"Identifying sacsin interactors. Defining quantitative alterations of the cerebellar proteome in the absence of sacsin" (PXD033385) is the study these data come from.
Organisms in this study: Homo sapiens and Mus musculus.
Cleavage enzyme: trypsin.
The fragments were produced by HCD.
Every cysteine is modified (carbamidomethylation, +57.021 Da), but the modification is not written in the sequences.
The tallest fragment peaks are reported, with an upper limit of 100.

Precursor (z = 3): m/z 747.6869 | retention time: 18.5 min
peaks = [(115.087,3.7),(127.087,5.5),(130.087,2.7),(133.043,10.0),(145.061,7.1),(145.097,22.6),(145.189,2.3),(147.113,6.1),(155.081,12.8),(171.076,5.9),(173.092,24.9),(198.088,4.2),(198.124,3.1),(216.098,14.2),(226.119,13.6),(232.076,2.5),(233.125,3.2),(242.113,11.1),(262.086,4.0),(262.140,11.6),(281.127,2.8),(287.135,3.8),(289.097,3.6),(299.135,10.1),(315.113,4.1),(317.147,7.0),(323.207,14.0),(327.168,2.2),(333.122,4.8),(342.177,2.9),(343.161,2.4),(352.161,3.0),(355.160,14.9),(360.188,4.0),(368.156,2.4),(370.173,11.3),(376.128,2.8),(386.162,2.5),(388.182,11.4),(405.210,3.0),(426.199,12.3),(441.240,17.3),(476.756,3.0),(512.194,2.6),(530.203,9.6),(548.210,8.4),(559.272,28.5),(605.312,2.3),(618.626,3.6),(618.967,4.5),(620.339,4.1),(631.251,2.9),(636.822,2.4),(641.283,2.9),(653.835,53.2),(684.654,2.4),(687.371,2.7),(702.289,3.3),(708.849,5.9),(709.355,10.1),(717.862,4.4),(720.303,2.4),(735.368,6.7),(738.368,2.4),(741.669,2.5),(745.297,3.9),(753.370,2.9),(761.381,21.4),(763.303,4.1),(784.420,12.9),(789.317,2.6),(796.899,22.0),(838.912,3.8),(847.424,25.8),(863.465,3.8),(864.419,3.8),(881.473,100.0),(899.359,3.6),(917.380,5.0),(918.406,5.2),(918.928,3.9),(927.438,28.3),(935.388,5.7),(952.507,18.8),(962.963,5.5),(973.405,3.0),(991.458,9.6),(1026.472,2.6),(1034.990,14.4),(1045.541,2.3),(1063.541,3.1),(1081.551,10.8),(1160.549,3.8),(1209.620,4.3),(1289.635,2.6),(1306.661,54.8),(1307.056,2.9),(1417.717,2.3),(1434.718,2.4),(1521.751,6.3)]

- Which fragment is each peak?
  147.113: y1
262.140: y2
559.272: y5
687.371: y6
784.420: y7
881.473: y8
441.240: y8(2+)
952.507: y9
476.756: y9(2+)
1081.551: y10
1209.620: y11
605.312: y11(2+)
1306.661: y12
653.835: y12(2+)
1434.718: y13
717.862: y13(2+)
1521.751: y14
761.381: y14(2+)
796.899: y15(2+)
847.424: y16(2+)
927.438: y17(2+)
962.963: y18(2+)
991.458: y19(2+)
1034.990: y20(2+)
173.092: b2
317.147: b4
388.182: b5
548.210: b6
720.303: b8
935.388: b10
130.087: y1-17
863.465: y8-18
1063.541: y10-18
1289.635: y12-17
709.355: y13-17(2+)
838.912: y16-17(2+)
918.928: y17-17(2+)
1026.472: y20-17(2+)
155.081: b2-18
242.113: b3-18
299.135: b4-18
370.173: b5-18
530.203: b6-18
631.251: b7-18
702.289: b8-18
789.317: b9-18
917.380: b10-18
145.097: a2
360.188: a5
145.061: internal-SG
198.088: internal-SQ-18
198.124: internal-QP-28
216.098: internal-SQ
226.119: internal-QP
232.076: internal-AC
262.086: internal-CT
287.135: internal-ASQ
289.097: internal-GAC
315.113: internal-ACT-18
323.207: internal-PPK
333.122: internal-ACT
355.160: internal-PQE
376.128: internal-SGAC
426.199: internal-PQEA
620.339: internal-PPKPAE
133.043: C(cam) immonium

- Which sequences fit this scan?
  #1 ATSGACTASQPQEAPPKPAEDK - 99%

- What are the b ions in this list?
  b2, b4, b5, b6, b8 and b10.

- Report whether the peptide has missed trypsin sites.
  The peptide contains none.